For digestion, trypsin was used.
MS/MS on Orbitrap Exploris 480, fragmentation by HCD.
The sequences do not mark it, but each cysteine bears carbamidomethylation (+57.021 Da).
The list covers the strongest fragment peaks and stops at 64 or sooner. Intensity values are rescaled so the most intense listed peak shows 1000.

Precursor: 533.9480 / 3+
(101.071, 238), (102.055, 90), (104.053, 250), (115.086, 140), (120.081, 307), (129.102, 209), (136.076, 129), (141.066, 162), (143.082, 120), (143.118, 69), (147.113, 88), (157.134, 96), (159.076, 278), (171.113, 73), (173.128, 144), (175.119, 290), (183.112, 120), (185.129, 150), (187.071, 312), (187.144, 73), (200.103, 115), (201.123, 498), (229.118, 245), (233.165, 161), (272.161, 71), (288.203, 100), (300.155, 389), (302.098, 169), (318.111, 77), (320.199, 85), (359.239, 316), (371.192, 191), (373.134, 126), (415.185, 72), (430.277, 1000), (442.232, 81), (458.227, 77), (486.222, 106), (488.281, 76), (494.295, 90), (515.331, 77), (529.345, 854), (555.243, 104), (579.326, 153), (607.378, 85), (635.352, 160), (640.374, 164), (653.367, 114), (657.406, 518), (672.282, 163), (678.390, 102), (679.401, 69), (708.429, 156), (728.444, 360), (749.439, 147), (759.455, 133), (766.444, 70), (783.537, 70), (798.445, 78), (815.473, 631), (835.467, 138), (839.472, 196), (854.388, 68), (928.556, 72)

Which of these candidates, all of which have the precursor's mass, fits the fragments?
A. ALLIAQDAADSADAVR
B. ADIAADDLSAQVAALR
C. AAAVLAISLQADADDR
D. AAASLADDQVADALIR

B

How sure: 99%
Ions assigned: 101.071 [immonium Q] | 115.086 [internal AA-CO] | 143.082 [internal AA] | 143.118 [internal VA-CO] | 157.134 [internal IA-CO] | 159.076 [a2] | 171.113 [internal VA] | 173.128 [internal LS-CO] | 175.119 [y1] | 183.112 [internal LS-H2O] | 185.129 [internal IA] | 187.071 [b2] | 200.103 [internal AQ] | 201.123 [internal LS] | 229.118 [internal DI] | 272.161 [a3] | 288.203 [y2] | 300.155 [b3] | 302.098 [internal ADD] | 359.239 [y3] | 371.192 [b4] | 373.134 [internal AADD] | 415.185 [internal ADDL] | 430.277 [y4] | 442.232 [b5] | 529.345 [y5] | 640.374 [y6-NH3] | 657.406 [y6] | 672.282 [b7] | 728.444 [y7] | 798.445 [y8-NH3] | 815.473 [y8] | 854.388 [b9-H2O] | 928.556 [y9]